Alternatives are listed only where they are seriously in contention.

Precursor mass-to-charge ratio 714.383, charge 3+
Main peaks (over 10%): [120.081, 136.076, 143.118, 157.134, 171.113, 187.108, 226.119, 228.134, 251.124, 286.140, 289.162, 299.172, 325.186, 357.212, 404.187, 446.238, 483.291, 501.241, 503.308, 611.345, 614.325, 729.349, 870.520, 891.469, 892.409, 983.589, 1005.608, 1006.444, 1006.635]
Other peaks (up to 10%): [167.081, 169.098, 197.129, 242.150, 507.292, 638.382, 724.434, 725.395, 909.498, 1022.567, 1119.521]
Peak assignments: 289.162 -> y2, 404.187 -> y3, 501.241 -> y4, 251.124 -> y4++, 614.325 -> y5, 729.349 -> y6, 892.409 -> y7, 1006.444 -> y8, 1119.521 -> y9, 171.113 -> b2, 286.140 -> b3, 909.498 -> b9, 143.118 -> a2, 169.098 -> internal VS-H2O, 187.108 -> internal VS, 197.129 -> internal VP, 226.119 -> internal PQ, 228.134 -> internal QV, 325.186 -> internal VPQ, 638.382 -> internal PQVSLI, 136.076 -> imm. Y
Putative IDs:
* GLDVPQVSLIINYDLPN(deam)NR [0.98]
Explained intensity: 64%
Bonds covered: 11 of 18
From protein: Eukaryotic initiation factor 4A-III (EIF4A3, P38919)
Position in protein: 340-358

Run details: Sampled organism(s): Homo sapiens. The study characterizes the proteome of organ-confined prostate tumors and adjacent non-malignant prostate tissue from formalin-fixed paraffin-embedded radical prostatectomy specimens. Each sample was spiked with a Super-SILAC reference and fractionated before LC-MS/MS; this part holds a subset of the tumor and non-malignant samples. Enzyme: trypsin. Fragmentation was carried out by HCD.